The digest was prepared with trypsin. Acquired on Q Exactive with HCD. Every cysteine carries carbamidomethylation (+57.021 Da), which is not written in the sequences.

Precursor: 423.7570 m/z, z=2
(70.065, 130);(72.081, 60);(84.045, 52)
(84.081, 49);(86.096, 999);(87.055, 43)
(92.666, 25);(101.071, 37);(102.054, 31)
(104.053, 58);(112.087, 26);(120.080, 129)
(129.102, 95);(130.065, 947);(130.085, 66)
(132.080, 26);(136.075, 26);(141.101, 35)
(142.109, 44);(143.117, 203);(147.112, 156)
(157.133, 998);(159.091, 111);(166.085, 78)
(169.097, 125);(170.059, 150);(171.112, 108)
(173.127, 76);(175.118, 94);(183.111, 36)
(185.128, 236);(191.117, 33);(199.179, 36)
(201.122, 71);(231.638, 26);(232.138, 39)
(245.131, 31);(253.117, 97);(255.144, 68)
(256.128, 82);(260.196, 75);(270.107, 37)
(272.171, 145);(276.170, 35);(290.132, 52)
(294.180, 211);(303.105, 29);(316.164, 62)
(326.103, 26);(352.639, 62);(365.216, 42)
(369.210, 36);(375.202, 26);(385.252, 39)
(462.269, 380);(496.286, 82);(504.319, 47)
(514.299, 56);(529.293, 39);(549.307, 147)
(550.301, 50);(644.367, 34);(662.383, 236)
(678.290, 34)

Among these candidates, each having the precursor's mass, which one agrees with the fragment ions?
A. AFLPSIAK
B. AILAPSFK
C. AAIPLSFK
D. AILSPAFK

Answer: D

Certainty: firm
Peak labels: y1 at 147.112, y2 at 294.180, y3 at 365.216, y4 at 462.269, y4^2+ at 231.638, y6 at 662.383, b2 at 185.128, y1-18 at 129.102, y1-17 at 130.085, y2-18 at 276.170, y6-18 at 644.367, a2 at 157.133, internal PA-28 at 141.101, internal PA at 169.097, internal LS-28 at 173.127, internal LS-18 at 183.111, internal LS at 201.122, internal SPA at 256.128, internal PAF at 316.164, internal LSPA at 369.210, immonium P at 70.065, immonium K-17 at 84.081, immonium L/I at 86.096, immonium F at 120.080